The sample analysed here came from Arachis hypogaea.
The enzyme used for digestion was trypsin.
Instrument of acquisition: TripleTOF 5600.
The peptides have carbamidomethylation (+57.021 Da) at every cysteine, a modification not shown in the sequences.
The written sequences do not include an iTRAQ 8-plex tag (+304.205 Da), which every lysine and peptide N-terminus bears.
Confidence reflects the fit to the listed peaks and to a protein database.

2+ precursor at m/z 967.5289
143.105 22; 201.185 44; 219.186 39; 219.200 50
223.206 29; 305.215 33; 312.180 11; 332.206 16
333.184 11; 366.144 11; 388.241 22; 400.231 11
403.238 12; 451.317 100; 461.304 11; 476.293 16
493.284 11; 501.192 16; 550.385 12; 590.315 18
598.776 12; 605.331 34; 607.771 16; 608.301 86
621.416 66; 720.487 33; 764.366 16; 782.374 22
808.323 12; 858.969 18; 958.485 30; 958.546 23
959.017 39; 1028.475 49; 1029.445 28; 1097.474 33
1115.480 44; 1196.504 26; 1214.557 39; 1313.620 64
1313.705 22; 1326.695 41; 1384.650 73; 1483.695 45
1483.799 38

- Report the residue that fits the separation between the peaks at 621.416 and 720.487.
  The two peaks differ by 99.071; this matches valine (V), residue mass 99.068.

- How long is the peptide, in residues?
  Length: 13 residues.

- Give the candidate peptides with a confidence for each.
  TSDSSMDSVVAVK 0.98

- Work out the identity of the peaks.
  451.317 -> y1 | 550.385 -> y2 | 621.416 -> y3 | 720.487 -> y4 | 493.284 -> b2 | 782.374 -> b5 | 1115.480 -> b8 | 1214.557 -> b9 | 1313.620 -> b10 | 1384.650 -> b11 | 590.315 -> b3-H2O | 764.366 -> b5-H2O | 1097.474 -> b8-H2O | 959.017 -> prec-NH3(2+)

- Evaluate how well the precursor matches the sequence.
  Computed m/z 967.5217, giving +7.5 ppm error.

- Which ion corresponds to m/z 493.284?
  m/z 493.284 = b2; the first 2 residues (TS), charge 1+.

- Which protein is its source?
  Uncharacterized protein (Ahy_B02g060558, A0A445AIP1), residues 157 to 169.

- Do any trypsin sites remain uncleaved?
  It has none.